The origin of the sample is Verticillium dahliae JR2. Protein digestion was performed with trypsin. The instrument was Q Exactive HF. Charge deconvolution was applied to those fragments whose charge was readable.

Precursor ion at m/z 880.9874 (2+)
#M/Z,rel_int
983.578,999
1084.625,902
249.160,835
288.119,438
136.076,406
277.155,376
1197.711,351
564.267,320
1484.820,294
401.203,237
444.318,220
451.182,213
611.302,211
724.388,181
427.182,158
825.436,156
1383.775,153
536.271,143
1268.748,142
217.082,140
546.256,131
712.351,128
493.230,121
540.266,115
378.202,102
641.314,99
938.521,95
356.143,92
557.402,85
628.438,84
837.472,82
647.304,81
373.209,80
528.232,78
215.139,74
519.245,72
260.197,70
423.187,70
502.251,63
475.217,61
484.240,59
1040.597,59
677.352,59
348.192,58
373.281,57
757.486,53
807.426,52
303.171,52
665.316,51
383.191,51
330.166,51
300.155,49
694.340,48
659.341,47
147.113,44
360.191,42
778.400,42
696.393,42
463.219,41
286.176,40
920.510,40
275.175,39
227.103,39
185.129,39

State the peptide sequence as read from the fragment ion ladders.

The neutral mass is 1759.960 Da for the 2+ precursor at m/z 880.9874.

From a start of water plus a proton (19.018), the y ions read from the C-terminal end:
y1 147.113: +128.095 = K
y2 260.197: +113.084 = L/I
y3 373.281: +113.084 = L/I
y4 444.318: +71.037 = A
y5 557.402: +113.084 = L/I
y6 628.438: +71.036 = A
y7 757.486: +129.048 = E
y9 983.578: +226.092 = a gap that could be E + P
y10 1084.625: +101.047 = T
y11 1197.711: +113.086 = L/I
y12 1268.748: +71.037 = A
y13 1383.775: +115.027 = D
y14 1484.820: +101.045 = T
Last y ion to MH+: 276.15 = a gap that could be L/I + Y

Series: b; read from: N-terminus; start: a proton (1.007):
b2 277.155: +276.148 = a gap that could be L/I + Y
b3 378.202: +101.047 = T
b4 493.230: +115.028 = D
b5 564.267: +71.037 = A
b6 677.352: +113.085 = L/I
b7 778.400: +101.048 = T

Combined: [gap 276.148]TDALT[gap 226.092]EALALLK. These steps give only the mass of each gap. L stands for leucine or isoleucine, which have the same mass.

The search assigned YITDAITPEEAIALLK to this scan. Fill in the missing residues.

- YI: calculated 276.147, observed 276.148
- PE: calculated 226.095, observed 226.092
Calculated mass 1759.961 Da; observed 1759.960 Da.

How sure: 99%
Assignments: [(147.113, "y(1) +K"), (260.197, "y(2) +L"), (373.281, "y(3) +L"), (444.318, "y(4) +A"), (557.402, "y(5) +I"), (628.438, "y(6) +A"), (757.486, "y(7) +E"), (983.578, "y(9) +PE"), (1084.625, "y(10) +T"), (1197.711, "y(11) +I"), (1268.748, "y(12) +A"), (1383.775, "y(13) +D"), (1484.820, "y(14) +T"), (277.155, "b(2) +YI"), (378.202, "b(3) +T"), (493.230, "b(4) +D"), (564.267, "b(5) +A"), (677.352, "b(6) +I"), (778.400, "b(7) +T"), (360.191, "b(3)-H2O"), (475.217, "b(4)-H2O"), (546.256, "b(5)-H2O"), (659.341, "b(6)-H2O"), (249.160, "a(2)"), (536.271, "a(5)"), (185.129, "AI internal"), (215.139, "IT internal"), (217.082, "TD internal"), (227.103, "PE internal"), (286.176, "AIT internal"), (288.119, "TDA internal"), (300.155, "DAI internal"), (330.166, "ITD internal"), (356.143, "PEE internal"), (401.203, "ITDA internal"), (427.182, "PEEA internal"), (540.266, "PEEAI internal"), (611.302, "PEEAIA internal"), (136.076, "imm. Y")]